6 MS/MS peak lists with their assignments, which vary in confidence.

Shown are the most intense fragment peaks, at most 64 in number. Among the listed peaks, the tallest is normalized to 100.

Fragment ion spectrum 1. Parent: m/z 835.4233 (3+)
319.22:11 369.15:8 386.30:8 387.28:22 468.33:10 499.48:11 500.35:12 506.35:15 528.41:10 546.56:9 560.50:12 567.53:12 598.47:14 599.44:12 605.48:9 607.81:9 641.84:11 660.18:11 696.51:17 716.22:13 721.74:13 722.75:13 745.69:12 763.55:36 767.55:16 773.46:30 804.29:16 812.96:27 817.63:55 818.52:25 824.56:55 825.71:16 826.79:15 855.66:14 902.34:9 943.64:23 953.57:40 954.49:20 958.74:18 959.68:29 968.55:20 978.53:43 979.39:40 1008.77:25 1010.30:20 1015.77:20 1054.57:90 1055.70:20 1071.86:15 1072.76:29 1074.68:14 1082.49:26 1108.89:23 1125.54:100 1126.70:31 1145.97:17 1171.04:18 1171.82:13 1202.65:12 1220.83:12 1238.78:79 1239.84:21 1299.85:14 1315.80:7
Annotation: 506.35 -> y4, 773.46 -> y7, 387.28 -> y7^2+, 959.68 -> y9, 500.35 -> b5, 660.18 -> b13^2+, 943.64 -> b19^2+, 1125.54 -> b22^2+, 1082.49 -> b11-H2O, 902.34 -> y8 or y17^2+
Sequence: TVIADDSGLEVFALNGEPGIYSAR(+10) (0.60)

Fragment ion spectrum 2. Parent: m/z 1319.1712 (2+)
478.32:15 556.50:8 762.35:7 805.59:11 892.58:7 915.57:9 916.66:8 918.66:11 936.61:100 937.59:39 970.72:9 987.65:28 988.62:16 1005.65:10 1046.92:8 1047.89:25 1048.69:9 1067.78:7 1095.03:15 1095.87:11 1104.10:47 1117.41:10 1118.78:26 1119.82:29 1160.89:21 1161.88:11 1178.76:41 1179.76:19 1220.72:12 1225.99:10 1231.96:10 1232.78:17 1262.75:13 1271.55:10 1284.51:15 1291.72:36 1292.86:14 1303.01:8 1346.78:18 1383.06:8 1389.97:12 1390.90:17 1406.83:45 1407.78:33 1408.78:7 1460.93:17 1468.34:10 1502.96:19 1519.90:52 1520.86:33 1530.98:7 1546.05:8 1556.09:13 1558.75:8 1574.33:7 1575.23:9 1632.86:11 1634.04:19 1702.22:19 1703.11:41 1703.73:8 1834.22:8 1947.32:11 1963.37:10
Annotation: 478.32 -> y4, 936.61 -> y8, 1178.76 -> y10, 1291.72 -> y11, 1406.83 -> y12, 1519.90 -> y13, 1632.86 -> y14, 805.59 -> b6, 892.58 -> b7, 1005.65 -> b8, 1118.78 -> b9, 1231.96 -> b10, 1346.78 -> b11, 1702.22 -> b14, 918.66 -> y8-H2O, 1502.96 -> y13-NH3, 1232.78 -> y21-H2O^2+, 987.65 -> b8-H2O, 937.59 -> y8 M+1, 988.62 -> b8-H2O M+1, 1179.76 -> y10 M+1, 1292.86 -> y11 M+1, 1407.78 -> y12 M+1, 1520.86 -> y13 M+1
Sequence: (+26)-EYLPFESLILDLNQPFDVTETK (0.30)

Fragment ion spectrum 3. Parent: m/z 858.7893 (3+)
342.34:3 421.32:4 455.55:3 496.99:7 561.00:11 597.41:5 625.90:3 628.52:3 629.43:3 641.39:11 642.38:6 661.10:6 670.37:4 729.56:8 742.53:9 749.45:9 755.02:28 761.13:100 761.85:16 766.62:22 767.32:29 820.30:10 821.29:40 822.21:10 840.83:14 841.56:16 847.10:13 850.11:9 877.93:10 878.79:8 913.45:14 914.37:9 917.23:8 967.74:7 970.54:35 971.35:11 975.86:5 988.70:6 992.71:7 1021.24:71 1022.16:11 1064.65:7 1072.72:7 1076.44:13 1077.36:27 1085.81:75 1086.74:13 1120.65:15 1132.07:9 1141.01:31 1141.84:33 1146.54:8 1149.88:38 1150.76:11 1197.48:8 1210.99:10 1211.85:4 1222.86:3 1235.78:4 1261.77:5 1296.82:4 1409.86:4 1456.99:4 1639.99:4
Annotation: 641.39 -> y5, 742.53 -> y6, 992.71 -> y8, 496.99 -> y8^2+, 1120.65 -> y10, 561.00 -> y10^2+, 661.10 -> y12^2+, 1456.99 -> y13, 877.93 -> y16^2+, 913.45 -> y17^2+, 970.54 -> y18^2+, 1021.24 -> y19^2+, 1085.81 -> y20^2+, 1149.88 -> y21^2+, 749.45 -> b6, 820.30 -> b7, 917.23 -> b17^2+, 967.74 -> b18^2+, 1210.99 -> b22^2+, 821.29 -> y15^2+ or y22^3+, 642.38 -> y5 M+1
Sequence: LYQETNANAIK(+8)AEGAHITPFIEK(+8) (0.99)

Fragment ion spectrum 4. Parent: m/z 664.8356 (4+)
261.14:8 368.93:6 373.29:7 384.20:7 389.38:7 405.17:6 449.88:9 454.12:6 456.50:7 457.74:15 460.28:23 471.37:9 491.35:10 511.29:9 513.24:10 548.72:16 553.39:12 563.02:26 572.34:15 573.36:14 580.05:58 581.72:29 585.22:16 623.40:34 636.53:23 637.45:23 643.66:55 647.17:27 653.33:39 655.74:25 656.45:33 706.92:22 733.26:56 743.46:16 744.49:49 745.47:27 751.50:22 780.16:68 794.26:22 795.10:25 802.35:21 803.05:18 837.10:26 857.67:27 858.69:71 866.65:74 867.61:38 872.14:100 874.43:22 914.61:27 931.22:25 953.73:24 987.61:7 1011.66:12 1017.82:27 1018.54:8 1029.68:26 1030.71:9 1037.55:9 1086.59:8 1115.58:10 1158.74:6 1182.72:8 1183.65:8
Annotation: 389.38 -> y3, 460.28 -> y4, 623.40 -> y5, 751.50 -> y6, 914.61 -> y7, 656.45 -> b5, 743.46 -> b6, 780.16 -> b13^2+, 872.14 -> b15^2+, 953.73 -> b16^2+, 1017.82 -> b17^2+, 733.26 -> b18^3+, 1158.74 -> a10
Sequence: AREE(cam)LSSDKLEENIAYQYATIR (0.15); ARE(cam)ELSSDKLEENIAYQYATIR (0.15)

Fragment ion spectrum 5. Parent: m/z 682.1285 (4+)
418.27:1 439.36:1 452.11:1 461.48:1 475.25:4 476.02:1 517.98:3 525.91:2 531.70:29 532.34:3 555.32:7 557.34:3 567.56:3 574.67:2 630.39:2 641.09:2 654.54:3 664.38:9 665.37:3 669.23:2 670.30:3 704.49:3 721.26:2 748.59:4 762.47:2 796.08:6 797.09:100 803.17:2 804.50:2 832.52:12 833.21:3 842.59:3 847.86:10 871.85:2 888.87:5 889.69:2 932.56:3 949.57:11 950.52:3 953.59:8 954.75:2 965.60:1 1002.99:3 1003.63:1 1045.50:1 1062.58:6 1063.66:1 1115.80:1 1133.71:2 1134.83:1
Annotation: 748.59 -> y14^2+, 797.09 -> y15^2+, 832.52 -> y16^2+, 953.59 -> y18^2+, 1002.99 -> y19^2+, 847.86 -> y24^3+, 721.26 -> b7, 949.57 -> b9, 1062.58 -> b10, 1133.71 -> b11, 557.34 -> b6-NH3, 531.70 -> y15^3+ or b10^2+, 950.52 -> b9 M+1, 1063.66 -> b10 M+1, 1134.83 -> b11 M+1
Sequence: LANFGAFVEIAPGVQGLVHISEIAHK(+8) (0.90)

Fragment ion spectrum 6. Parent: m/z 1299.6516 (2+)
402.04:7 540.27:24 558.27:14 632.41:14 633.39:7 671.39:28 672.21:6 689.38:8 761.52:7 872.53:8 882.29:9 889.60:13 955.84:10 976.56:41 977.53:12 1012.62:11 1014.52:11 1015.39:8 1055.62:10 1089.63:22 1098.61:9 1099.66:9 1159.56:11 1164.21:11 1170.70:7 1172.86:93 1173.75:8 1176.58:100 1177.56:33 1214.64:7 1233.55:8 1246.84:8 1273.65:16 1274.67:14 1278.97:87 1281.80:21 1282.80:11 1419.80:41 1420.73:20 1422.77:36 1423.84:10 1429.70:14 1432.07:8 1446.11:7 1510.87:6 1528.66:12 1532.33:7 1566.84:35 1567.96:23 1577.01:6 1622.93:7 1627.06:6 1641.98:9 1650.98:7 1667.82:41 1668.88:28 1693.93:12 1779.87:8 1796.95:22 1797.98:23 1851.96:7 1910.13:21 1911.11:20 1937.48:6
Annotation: 632.41 -> y5, 761.52 -> y6, 889.60 -> y7, 976.56 -> y8, 1089.63 -> y9, 1176.58 -> y10, 1419.80 -> y12, 1566.84 -> y13, 1667.82 -> y14, 1796.95 -> y15, 1910.13 -> y16, 955.84 -> y16^2+, 1055.62 -> y18^2+, 1172.86 -> y20^2+, 689.38 -> b6, 1422.77 -> b12, 1622.93 -> b14, 872.53 -> y7-NH3, 1159.56 -> y10-NH3, 1273.65 -> y11-H2O, 1650.98 -> y14-NH3, 1779.87 -> y15-NH3, 558.27 -> b5-H2O, 671.39 -> b6-H2O, 1014.52 -> b9-H2O, 633.39 -> y5 M+1, 672.21 -> b6-H2O M+1, 977.53 -> y8 M+1, 1015.39 -> b9-H2O M+1, 1177.56 -> y10 M+1, 1420.73 -> y12 M+1, 1423.84 -> b12 M+1, 1567.96 -> y13 M+1, 1668.88 -> y14 M+1, 1797.98 -> y15 M+1, 1911.11 -> y16 M+1
Sequence: (+26)-IDFSSILETFKDSLSQEQEVTR (0.80)

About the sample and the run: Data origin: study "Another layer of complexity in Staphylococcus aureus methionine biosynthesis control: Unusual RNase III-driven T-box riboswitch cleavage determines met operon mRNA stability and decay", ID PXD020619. organism=Staphylococcus aureus subsp. aureus str. Newman. Proteins were digested with trypsin. Fragment tolerance: 0.5 m/z.